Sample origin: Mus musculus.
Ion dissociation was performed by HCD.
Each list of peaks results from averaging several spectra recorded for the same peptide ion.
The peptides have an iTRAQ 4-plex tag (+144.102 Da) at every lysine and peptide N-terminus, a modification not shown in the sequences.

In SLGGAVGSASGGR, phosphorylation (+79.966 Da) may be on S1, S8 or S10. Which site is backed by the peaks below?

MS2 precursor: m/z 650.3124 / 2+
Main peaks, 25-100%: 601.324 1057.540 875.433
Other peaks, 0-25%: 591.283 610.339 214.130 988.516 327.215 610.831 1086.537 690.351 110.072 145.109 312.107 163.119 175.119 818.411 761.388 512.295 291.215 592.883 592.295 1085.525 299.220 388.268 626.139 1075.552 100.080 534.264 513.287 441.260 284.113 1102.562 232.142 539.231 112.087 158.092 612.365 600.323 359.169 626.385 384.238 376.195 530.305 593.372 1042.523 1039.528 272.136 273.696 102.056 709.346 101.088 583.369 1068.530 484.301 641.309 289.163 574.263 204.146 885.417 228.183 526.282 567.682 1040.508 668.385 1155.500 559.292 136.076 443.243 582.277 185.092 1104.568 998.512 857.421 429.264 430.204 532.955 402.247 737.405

The modification is assigned to S1: S(+79.97)LGGAVGSASGGR. The fragment evidence, y7 at 591.283, y11 at 875.433 and y12 at 988.516, agrees with S1 but not with S8. The assignment to S1 agrees with y7 at 591.283, y11 at 875.433 and y12 at 988.516, while the assignment to S10 does not.

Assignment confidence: 0.99
Peak identities:
mz,ion
601.324,parent-H3PO4(2+)
875.433,y11
591.283,y7
214.130,y2-H2O
988.516,y12
327.215,b2-H3PO4
690.351,y8
145.109,whole tag
312.107,b1
175.119,y1
818.411,y10
761.388,y9
512.295,b5-H3PO4
592.295,y7 13C
534.264,y6
441.260,b4-H3PO4
284.113,a1
232.142,y2
539.231,b4
112.087,imm. R-NH3
158.092,y1-NH3
359.169,y4-NH3
384.238,b3-H3PO4
376.195,y4
272.136,y3-NH3
709.346,b6
641.309,parent-H2O(2+)
289.163,y3
574.263,y7-NH3
668.385,b7-H3PO4
857.421,y11-H2O
430.204,y5-NH3